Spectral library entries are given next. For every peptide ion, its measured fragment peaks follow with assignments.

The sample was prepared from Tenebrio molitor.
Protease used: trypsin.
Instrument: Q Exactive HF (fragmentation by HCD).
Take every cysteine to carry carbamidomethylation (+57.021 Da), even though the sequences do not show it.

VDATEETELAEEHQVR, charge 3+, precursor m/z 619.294
143.12 4
145.10 9 internal AT-CO
155.08 8 internal AT-H2O
159.08 7 internal DA-CO
169.10 29
173.09 10 internal AT
175.12 21 y1+
185.09 4
187.07 8 internal DA
187.11 41 a2+
195.08 4
203.10 15 internal TE-CO
213.09 17 internal TE-H2O
215.10 94 b2+
231.10 35 internal TE
241.08 5 internal EE-H2O
259.09 9 internal EE
270.11 13 internal DAT-H2O
274.19 14 y2+
284.12 10
286.14 17 b3+
288.12 9 internal DAT
302.59 5
324.12 8
342.13 17 internal TEE-H2O
344.18 5 internal TEL
360.14 19 internal TEE
369.18 5 b4-H2O+
399.15 12
402.25 18 y3+
417.16 5 internal DATE
434.72 6 y7++
443.18 5
453.16 7
455.21 5
471.17 6
491.26 13 y8++
539.30 41 y4+
546.78 5 y9-H2O++
555.78 7 y9++
572.22 4
606.30 22 y10++
643.26 5
661.82 9 y11-H2O++
662.31 7 y11-NH3++
668.35 38 y5+
670.82 14 y11++
717.34 4
726.34 8 y12-H2O++
735.35 15 y12++
776.86 4 y13-H2O++
785.87 14 y13++
797.39 55 y6+
821.40 8 y14++
868.43 100 y7+
878.91 7 y15++
981.51 55 y8+
1110.55 31 y9+
1211.60 30 y10+
1322.61 4
1340.65 16 y11+
1341.63 9
1342.65 4
1469.67 6 y12+
Conf.: very high

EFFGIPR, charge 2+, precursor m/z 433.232
110.07 6
112.09 2 R-NH3 immonium
115.09 3
120.08 100 F immonium
129.10 13
130.07 3
130.09 5
132.08 1
133.09 8
136.08 7
140.08 2
141.10 1
143.12 6
147.11 7
157.13 1
158.09 3 y1-NH3+
159.09 4
169.10 2
170.06 1
173.13 4
175.12 17 y1+
177.11 2
183.11 2
183.15 2
185.16 2
186.09 4
199.18 2
201.12 4
204.10 2
205.10 3 internal FG
207.11 1
212.14 1
231.11 23
233.17 2
249.12 27 a2+
254.16 1 y2-H2O+
255.14 17 y2-NH3+
259.11 4 b2-H2O+
267.15 2
272.17 40 y2+
277.12 4 b2+
294.18 3
295.10 4
295.18 3 y5++
322.19 2
378.18 2
385.26 6 y3+
406.18 9 b3-H2O+
408.19 2
424.74 2
435.27 3
442.28 59 y4+
446.77 1
463.20 3 b4-H2O+
508.29 2
516.31 2
534.34 1
556.37 2
564.33 3
589.35 45 y5+
631.35 2
663.41 3
718.37 2
736.41 1 y6+
Conf.: very high

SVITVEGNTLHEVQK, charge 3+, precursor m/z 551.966
110.07 4 H immonium
114.09 5
120.08 41
129.10 13 y1-H2O+
130.09 7 y1-NH3+
136.08 8
142.12 4
147.11 13 y1+
159.11 100 a2+
172.07 5 internal GN
173.13 37 internal TV-CO
175.12 9
185.17 6
187.11 39 b2+
187.14 16 internal IT-CO
197.13 10 internal IT-H2O
199.18 4
200.40 16
201.12 20 internal TV
205.10 3
215.14 16 internal IT
229.12 6 internal VE
257.16 5 y2-H2O+
258.14 8 y2-NH3+
275.17 5 y2+
296.20 8
300.19 4 b3+
372.22 3
374.24 5 y3+
383.23 5 b4-H2O+
503.28 9 y4+
513.27 8 y9++
554.94 4
568.79 10 y10-H2O++
577.79 14 y10++
624.27 4
627.33 11 y11++
634.29 3
640.34 18 y5+
652.30 4
666.64 4
666.98 6
669.34 3 y12-NH3++
677.85 12 y12++
685.65 20
716.34 4
734.39 3 y13++
751.37 4
753.43 7 y6+
753.85 4
754.36 4
781.34 4
854.47 5 y7+
862.40 3
880.42 7
881.41 4
890.45 4
968.51 3 y8+
1008.48 5
1025.54 20 y9+
1136.56 3 y10-H2O+
1137.57 5
1154.58 18 y10+
1253.63 4 y11+
Conf.: very high

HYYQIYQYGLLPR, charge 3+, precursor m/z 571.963
110.07 25 H immonium
115.09 10
120.08 76
129.10 68
130.07 16
130.09 16
133.09 18
136.08 100 Y immonium
141.10 9
143.12 20
147.11 29
157.13 14
159.09 21
171.11 10
171.15 12
173.13 9
175.12 44 y1+
183.15 13
185.13 14
185.17 17
186.12 12
189.09 11
197.13 15
199.18 18
200.14 10
201.01 20
201.03 11
201.12 21
211.14 8
213.16 10
215.14 13
217.13 17
228.14 9
229.12 10
240.14 8
245.13 11
255.15 12 y2-NH3+
258.15 10
272.17 56 y2+
432.25 14
491.24 9
516.30 21
528.34 44
535.31 10
540.30 9
545.33 13
555.36 23 y5+
592.25 17 b4+
595.31 10
604.33 13
611.32 9
628.38 15
682.37 26
705.34 15 b5+
706.31 13
718.43 22 y6+
729.43 11
751.40 8
807.46 10
808.47 10
829.44 15
846.47 14 y7+
860.44 13
926.49 14
Conf.: very high